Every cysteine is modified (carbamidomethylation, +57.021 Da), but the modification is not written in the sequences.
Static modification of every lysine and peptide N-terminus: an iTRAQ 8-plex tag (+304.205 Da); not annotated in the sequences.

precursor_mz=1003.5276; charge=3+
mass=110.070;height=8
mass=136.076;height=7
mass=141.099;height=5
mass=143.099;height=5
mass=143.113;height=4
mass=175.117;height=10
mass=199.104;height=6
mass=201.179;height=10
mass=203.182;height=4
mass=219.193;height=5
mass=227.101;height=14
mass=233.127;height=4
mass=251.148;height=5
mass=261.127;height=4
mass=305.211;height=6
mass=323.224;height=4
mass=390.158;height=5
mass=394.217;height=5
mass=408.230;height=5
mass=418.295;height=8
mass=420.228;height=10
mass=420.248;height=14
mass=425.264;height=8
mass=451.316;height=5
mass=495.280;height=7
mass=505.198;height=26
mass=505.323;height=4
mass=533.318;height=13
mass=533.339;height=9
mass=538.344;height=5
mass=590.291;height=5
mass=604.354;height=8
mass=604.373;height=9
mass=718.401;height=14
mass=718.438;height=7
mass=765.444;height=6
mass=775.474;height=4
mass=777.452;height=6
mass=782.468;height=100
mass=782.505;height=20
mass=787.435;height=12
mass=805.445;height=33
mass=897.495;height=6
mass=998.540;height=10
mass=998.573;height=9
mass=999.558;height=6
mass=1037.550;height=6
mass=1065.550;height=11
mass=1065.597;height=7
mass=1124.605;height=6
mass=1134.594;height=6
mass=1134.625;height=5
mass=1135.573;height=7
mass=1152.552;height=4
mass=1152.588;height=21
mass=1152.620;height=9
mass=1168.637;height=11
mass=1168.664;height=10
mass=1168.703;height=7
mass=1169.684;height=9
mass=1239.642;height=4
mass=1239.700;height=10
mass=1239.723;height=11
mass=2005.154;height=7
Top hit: DLANSPYSPEYDIAGITDPFLHIR (secure, 99%)
PTMs: only the fixed ones
Monoisotopic mass: 3007.5234 Da
Precursor mass error: +12.5 ppm
Matched intensity: 57%
Bonds covered: 15 of 23
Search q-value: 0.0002
Order taken from the database: P6-Y7, P9-I13, G15-I16, P19-F20, H22-I23
Peak annotations: 110.070: imm H, 136.076: imm Y, 175.117: y1, 227.101: PE internal, 251.148: LH internal, 305.211: whole tag, 408.230: y3-NH3, 420.248: b1, 425.264: y3, 505.323: a2, 533.318: b2, 538.344: y4, 604.354: b3, 718.401: b4, 765.444: y6-NH3, 782.468: y6, 787.435: b5-H2O, 805.445: b5, 897.495: y7, 998.540: y8, 1037.550: a7, 1065.550: b7, 1134.594: b8-H2O, 1135.573: b8-NH3, 1152.588: b8, 1168.637: y10, 1239.700: y11

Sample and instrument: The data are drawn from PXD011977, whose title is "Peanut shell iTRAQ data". This one is from Arachis hypogaea. iTRAQ-labelled peptides pooled, fractionated by high-pH (pH 9.8) reversed-phase HPLC on a Prominence system, fractions analysed on a TripleTOF 5600. The sample: run type: fraction series; material: shell; extract: high-pH reversed-phase peptide fraction; itraq channels: mixed treatment conditions. Protease: trypsin. Note that the instrument was TripleTOF 5600.